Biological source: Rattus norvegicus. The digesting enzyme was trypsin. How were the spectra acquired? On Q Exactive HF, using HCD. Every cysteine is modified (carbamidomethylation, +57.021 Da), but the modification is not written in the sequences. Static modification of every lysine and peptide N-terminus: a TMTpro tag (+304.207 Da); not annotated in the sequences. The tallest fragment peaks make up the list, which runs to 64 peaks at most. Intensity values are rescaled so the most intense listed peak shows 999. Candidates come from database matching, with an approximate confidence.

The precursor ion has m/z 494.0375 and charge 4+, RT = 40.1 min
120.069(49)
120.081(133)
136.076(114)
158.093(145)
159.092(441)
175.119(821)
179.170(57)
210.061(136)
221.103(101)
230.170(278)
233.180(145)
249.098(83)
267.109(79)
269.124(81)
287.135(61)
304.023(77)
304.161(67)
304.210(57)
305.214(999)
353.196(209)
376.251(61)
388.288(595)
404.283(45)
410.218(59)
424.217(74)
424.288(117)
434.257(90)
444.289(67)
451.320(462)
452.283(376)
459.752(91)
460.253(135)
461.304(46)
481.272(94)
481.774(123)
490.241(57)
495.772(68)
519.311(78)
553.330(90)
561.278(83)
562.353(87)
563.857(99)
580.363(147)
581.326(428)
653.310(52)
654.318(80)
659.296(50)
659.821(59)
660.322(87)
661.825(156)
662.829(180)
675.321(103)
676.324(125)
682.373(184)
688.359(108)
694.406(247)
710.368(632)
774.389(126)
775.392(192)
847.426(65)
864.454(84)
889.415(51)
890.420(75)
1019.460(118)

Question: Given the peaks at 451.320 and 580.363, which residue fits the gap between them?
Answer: Measured gap 129.043 versus residue mass 129.043: a match to glutamate (E).

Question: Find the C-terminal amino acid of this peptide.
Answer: K (lysine).

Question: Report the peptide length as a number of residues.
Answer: 8 residues long.

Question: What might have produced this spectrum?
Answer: FEEHKNEK
ID confidence: 0.99
Other possibilities: none close

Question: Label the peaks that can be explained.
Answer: {"y1+": 451.320, "y2+": 580.363, "y3+": 694.406, "y4++": 563.857, "b1+": 452.283, "b2+": 581.326, "b3+": 710.368, "b4+": 847.426, "b4++": 424.217, "y2-H2O+": 562.353, "a1+": 424.288, "a2+": 553.330, "a3+": 682.373, "imm(F)": 120.081, "tag ion": 305.214}
Likely interfering peptide: REDVNAWER [z=3] - y1+ 175.119, y2+ 304.161, y3+ 490.241, y4+ 561.278, y5+ 675.321, y6+ 774.389, y7+ 889.415